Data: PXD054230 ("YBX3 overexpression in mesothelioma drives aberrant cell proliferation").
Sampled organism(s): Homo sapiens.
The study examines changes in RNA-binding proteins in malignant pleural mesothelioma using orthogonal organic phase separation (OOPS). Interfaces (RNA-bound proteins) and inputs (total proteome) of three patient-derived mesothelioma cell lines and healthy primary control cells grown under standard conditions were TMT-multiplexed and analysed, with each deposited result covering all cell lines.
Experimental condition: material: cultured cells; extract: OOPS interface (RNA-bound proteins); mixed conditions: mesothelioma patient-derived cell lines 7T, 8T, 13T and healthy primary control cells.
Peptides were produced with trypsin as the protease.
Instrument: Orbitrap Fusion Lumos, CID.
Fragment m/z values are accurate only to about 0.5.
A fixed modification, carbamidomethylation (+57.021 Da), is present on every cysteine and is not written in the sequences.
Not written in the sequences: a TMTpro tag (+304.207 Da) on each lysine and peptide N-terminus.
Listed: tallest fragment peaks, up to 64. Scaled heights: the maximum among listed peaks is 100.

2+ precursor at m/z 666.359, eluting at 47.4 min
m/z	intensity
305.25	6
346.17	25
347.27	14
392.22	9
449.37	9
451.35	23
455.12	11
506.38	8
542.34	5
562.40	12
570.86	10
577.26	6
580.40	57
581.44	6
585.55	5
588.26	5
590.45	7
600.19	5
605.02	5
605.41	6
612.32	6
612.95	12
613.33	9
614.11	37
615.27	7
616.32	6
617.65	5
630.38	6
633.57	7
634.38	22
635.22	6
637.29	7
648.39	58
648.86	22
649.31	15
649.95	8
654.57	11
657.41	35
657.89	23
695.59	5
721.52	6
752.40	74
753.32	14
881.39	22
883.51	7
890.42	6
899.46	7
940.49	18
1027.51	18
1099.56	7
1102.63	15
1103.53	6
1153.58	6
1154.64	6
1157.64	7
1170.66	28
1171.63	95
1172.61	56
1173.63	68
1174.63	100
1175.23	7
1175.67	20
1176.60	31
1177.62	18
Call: SGGMDEK
Confidence in the match: high
PTMs: only the fixed ones
Theoretical neutral mass: 1330.7048 Da
Explained intensity: 25%
Cleavages seen: 6 of 6
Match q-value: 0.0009
Organism: Homo sapiens
Assignments:
451.35  y(1)
580.40  y(2)
883.51  y(5)
940.49  y(6)
392.22  b(1)
449.37  b(2)
506.38  b(3)
637.29  b(4)
752.40  b(5)
881.39  b(6)
562.40  y(2)-H2O
657.41  prec-H2O²⁺
581.44  y(2)+i
753.32  b(5)+i